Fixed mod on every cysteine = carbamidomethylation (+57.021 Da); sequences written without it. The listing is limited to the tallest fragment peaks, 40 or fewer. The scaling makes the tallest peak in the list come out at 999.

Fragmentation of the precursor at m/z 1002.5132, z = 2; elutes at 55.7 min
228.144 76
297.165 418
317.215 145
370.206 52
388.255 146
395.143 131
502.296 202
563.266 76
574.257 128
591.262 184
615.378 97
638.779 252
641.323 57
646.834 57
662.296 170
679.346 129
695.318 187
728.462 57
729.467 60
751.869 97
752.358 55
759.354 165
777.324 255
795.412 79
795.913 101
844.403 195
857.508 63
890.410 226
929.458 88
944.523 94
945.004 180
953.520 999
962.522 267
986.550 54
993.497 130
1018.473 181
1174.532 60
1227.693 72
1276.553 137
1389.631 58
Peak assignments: 228.144 -> b2, 297.165 -> b3-H3PO4, 317.215 -> y3, 370.206 -> internal LNAA, 388.255 -> y4, 395.143 -> b3, 502.296 -> y5, 563.266 -> a5, 574.257 -> b10++, 591.262 -> b5, 615.378 -> y6, 638.779 -> b11++, 662.296 -> b6, 679.346 -> b7-H3PO4, 695.318 -> b12++, 728.462 -> y7, 751.869 -> b13++, 777.324 -> b7, 795.412 -> b15-H3PO4++, 795.913 -> b15-H3PO4++ iso1, 844.403 -> b15++, 857.508 -> y8, 890.410 -> b8, 929.458 -> b17++, 953.520 -> prec-H3PO4++, 986.550 -> y9, 993.497 -> prec-H2O++, 1018.473 -> b9, 1227.693 -> y11, 1276.553 -> b11, 1389.631 -> b12
Suggested sequence: RAS[Phospho]PVADIQEEILNAAVK, 0.99
Mods: phosphorylation on S3; Theoretical neutral mass: 2003.0089 Da; Mass error: +1.5 ppm; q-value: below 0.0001; Source protein: Leukocyte immunoglobulin-like receptor subfamily B member 5 (LILRB5, O75023); Position in protein: 512-529; Taxon: Homo sapiens; Precursor neutral mass: 2003.012 Da

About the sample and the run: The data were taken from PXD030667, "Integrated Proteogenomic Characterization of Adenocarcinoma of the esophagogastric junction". Organism: Homo sapiens. The peptides result from digestion with trypsin. The instrument was autoflex.